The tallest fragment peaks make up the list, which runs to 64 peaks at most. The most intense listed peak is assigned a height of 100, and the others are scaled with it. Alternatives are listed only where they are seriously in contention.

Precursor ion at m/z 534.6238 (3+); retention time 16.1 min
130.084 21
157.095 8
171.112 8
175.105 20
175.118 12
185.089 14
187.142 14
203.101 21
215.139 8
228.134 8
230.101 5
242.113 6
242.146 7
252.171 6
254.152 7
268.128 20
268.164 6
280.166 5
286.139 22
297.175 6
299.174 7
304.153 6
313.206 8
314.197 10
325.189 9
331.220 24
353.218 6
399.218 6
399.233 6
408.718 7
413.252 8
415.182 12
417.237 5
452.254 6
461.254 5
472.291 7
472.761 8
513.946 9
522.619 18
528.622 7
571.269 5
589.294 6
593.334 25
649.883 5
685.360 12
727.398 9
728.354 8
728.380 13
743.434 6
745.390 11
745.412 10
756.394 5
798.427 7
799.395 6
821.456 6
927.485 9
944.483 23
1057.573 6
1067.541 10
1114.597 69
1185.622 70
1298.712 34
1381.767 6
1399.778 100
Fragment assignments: y1 +R = 175.118, y2 +R = 331.220, y6 = 745.390, y7++ +A = 408.718, y9 +GA = 944.483, y10 +L = 1057.573, y11 +G = 1114.597, y12 +A = 1185.622, y13 +L = 1298.712, y14 +T = 1399.778, b2 +TT = 203.101, b3 +T = 304.153, b4 +L = 417.237, y2-H2O = 313.206, y2-NH3 = 314.197, y6-H2O = 727.398, y6-NH3 = 728.380, y7-H2O = 798.427, y7-NH3 = 799.395, y14-H2O = 1381.767, b2-H2O = 185.089, b3-H2O = 286.139, b4-H2O = 399.218, a2 = 175.105, precursor-H2O+++ = 528.622, internal-GL = 171.112, internal-TL-CO = 187.142, internal-TL = 215.139, internal-GLG = 228.134, internal-PTTD = 415.182
Shortlist:
- TTTLAGLGAAPTTDRR: 99%
Calculated monoisotopic mass: 1600.8533 Da
Intensity explained: 66%
Bond coverage: 10 of 15
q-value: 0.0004
Observed mass: 1600.850 Da
Order not shown by the fragments: G8-A9, P11-D14

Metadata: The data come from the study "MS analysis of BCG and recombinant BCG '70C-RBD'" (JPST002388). Sauton medium cultures; culture filtrate and cell lysate separated by SDS-PAGE; 40 and 60 kDa bands excised, reduced, alkylated, in-gel trypsin digestion; nanoLC on TripleTOF 5600+ in data-dependent mode. Sample conditions: organism: Mycobacterium bovis BCG; medium: Sauton medium; extract: SDS-PAGE gel band, in-gel trypsin digest. Proteins were subjected to digestion with trypsin. The measurements were made on TripleTOF 5600.